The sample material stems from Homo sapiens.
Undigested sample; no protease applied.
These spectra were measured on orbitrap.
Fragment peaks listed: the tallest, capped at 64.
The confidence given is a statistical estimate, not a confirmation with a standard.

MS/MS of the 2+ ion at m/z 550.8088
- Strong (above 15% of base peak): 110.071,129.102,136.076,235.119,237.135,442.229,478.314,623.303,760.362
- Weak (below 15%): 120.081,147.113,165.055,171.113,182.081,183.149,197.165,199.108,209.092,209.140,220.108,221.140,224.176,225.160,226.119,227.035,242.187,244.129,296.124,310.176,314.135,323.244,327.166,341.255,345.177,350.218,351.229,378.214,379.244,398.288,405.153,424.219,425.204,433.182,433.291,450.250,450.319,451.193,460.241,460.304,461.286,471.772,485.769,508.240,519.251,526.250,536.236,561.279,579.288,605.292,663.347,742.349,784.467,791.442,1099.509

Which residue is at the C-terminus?
Y = tyrosine.

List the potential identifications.
KLVHPTDKY, 99%

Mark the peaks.
y1 at 182.081; y2 at 310.176; y3 at 425.204; y4 at 526.250; y5 at 623.303; y6 at 760.362; b2 at 242.187; b3 at 341.255; b4 at 478.314; b7 at 791.442; y4-H2O at 508.240; y5-H2O at 605.292; y6-H2O at 742.349; b2-H2O at 224.176; b2-NH3 at 225.160; b3-H2O at 323.244; b4-H2O at 460.304; b4-NH3 at 461.286; a4 at 450.319; internal-PTD-H2O at 296.124; internal-PTD at 314.135; internal-TDK-H2O at 327.166; internal-TDK at 345.177; internal-LVH at 350.218; internal-PTDK at 442.229; internal-HPTD at 451.193; immonium H at 110.071; immonium Y at 136.076

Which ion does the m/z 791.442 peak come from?
You are looking at b7 at m/z 791.442, which corresponds to the first 7 residues (KLVHPTD), charge 1+.